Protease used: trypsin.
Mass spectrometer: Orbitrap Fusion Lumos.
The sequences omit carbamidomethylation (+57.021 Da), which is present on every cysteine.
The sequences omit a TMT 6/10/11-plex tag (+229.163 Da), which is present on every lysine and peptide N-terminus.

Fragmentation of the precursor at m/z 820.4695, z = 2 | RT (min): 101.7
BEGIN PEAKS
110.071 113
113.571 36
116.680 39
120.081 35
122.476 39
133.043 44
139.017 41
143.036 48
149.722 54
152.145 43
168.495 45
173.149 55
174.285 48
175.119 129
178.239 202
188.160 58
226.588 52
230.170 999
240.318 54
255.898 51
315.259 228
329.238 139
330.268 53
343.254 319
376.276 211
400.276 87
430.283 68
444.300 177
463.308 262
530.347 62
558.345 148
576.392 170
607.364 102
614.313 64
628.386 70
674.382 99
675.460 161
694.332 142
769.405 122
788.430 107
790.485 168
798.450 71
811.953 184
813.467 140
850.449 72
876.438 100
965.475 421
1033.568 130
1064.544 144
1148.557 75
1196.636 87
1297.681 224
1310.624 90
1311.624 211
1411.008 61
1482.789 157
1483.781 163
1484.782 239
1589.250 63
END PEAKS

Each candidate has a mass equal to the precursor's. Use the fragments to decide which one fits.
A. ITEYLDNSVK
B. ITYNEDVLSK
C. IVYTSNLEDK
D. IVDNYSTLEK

B, sequence ITYNEDVLSK. Matched b and y fragment ions: 5 for A, 14 for B, 3 for C and 3 for D.

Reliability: very high, 99%
Ion assignments:
tag ion 230.170
a1 315.259
b1 343.254
y1 376.276
b2 444.300
y2 463.308
y3 576.392
b3 607.364
y4 675.460
y5 790.485
prec-17^2 811.953
b5 850.449
b6 965.475
y7 1033.568
b7 1064.544
y8 1196.636
y9 1297.681